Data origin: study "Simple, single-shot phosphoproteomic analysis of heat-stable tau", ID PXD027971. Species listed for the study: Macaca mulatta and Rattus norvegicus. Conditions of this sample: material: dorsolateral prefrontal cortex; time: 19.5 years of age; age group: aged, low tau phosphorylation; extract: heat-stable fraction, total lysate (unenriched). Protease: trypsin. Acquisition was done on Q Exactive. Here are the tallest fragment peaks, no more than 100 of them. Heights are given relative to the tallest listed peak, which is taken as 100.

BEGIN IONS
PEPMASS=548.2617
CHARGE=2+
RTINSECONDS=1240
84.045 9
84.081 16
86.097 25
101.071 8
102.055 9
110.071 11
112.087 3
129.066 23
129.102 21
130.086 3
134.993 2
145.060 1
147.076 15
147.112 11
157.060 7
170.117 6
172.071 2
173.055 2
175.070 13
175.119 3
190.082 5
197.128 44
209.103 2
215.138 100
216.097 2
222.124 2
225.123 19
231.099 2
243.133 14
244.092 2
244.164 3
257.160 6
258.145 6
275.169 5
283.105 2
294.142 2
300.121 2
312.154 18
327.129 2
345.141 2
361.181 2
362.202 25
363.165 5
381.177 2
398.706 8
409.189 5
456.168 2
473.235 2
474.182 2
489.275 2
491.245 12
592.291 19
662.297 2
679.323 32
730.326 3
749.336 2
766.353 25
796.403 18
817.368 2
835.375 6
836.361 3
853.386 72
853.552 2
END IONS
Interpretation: EISSSTESQK
Chance of being right: 99%
Modifications: none | Calculated mass: 1094.5091 Da | Precursor mass error: -0.3 ppm | Explained intensity: 75% | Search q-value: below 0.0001 | Precursor neutral mass: 1094.509 Da
Peak identities:
215.14  a2
853.39  y8
679.32  y6
86.10  imm(L/I)
766.35  y7
362.20  y3
129.10  y1-H2O
592.29  y5
225.12  b2-H2O
312.15  b3-H2O
84.08  imm(K-NH3)
147.08  internal SS-CO
243.13  b2
175.07  internal SS
491.25  y4
147.11  y1
102.06  a1
84.05  imm(E-H2O)
101.07  imm(Q)
157.06  internal SS-H2O
835.38  y8-H2O
258.15  y2-NH3
257.16  y2-H2O
275.17  y2
130.09  y1-NH3
836.36  y8-NH3
216.10  internal SQ
473.24  y4-H2O
345.14  internal ESQ
231.10  internal TE
327.13  internal ESQ-H2O
662.30  y6-NH3